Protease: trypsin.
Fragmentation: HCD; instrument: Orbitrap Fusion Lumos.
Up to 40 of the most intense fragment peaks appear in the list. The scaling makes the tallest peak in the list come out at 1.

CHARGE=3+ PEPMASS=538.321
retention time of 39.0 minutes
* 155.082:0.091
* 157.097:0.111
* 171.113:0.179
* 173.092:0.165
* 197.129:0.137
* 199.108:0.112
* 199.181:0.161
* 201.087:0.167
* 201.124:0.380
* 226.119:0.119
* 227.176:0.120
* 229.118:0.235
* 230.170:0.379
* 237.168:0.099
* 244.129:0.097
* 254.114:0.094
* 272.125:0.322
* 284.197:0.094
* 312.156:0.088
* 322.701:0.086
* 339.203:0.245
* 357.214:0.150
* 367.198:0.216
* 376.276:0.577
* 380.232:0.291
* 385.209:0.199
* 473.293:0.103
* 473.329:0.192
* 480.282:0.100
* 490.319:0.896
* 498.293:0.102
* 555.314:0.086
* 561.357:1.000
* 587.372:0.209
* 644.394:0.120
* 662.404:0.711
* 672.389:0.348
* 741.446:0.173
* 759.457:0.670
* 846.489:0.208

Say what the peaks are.
int GV at 157.097 | int LG at 171.113 | a2 at 173.092 | int PT at 199.108 | int LI-CO at 199.181 | b2 at 201.087 | int LI at 227.176 | tag ion at 230.170 | a3 at 244.129 | b3-H2O at 254.114 | b3 at 272.125 | int ILG at 284.197 | y4-H2O^2+ at 322.701 | a4 at 357.214 | b4-H2O at 367.198 | y1 at 376.276 | y5^2+ at 380.232 | b4 at 385.209 | y2-NH3 at 473.293 | b5-H2O at 480.282 | y2 at 490.319 | b5 at 498.293 | y3 at 561.357 | y4-H2O at 644.394 | y4 at 662.404 | y5-H2O at 741.446 | y5 at 759.457 | y6 at 846.489

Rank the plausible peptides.
EAALILGVSPTANK(tmt) (0.99)

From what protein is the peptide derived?
Mitochondrial import inner membrane translocase subunit TIM14 (Dnajc19, Q9CQV7), residues 62 to 75.